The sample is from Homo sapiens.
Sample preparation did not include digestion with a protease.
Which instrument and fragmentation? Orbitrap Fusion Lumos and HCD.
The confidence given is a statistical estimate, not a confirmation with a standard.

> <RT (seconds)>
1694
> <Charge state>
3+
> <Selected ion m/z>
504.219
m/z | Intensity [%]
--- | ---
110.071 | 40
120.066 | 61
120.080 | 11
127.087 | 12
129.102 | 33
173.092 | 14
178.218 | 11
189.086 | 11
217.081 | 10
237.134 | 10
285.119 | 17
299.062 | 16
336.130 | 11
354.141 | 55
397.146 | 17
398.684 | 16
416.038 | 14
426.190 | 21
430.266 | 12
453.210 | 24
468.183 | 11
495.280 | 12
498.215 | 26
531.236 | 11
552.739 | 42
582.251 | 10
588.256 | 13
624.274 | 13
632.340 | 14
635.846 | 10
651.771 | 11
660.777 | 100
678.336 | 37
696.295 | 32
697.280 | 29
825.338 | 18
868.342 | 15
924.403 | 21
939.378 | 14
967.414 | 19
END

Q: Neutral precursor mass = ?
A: Mass (neutral) 1509.635 Da, computed as (m/z − 1.00728) × 3.

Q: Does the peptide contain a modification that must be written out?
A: Nope.

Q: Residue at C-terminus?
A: The residue is threonine (T).

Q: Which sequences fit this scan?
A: SEHVEDAGVHSGDAT (very strong, 99%)

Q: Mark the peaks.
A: y1 120.066, b2 217.081, b3 354.141, b4 453.210, b5 582.251, b6 697.280, b8 825.338, b9 924.403, b10^2 531.236, b13^2 660.777, b14^2 696.295, y2-H2O 173.092, y6-H2O^2 285.119, y9-H2O^2 398.684, b3-H2O 336.130, b13-H2O^2 651.771, a2 189.086, precursor-H2O^3 498.215, int HV 237.134, int HSGD 397.146, immonium H 110.071

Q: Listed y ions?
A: y1.

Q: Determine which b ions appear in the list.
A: b2, b3, b4, b5, b6, b8, b9, b10, b13 and b14.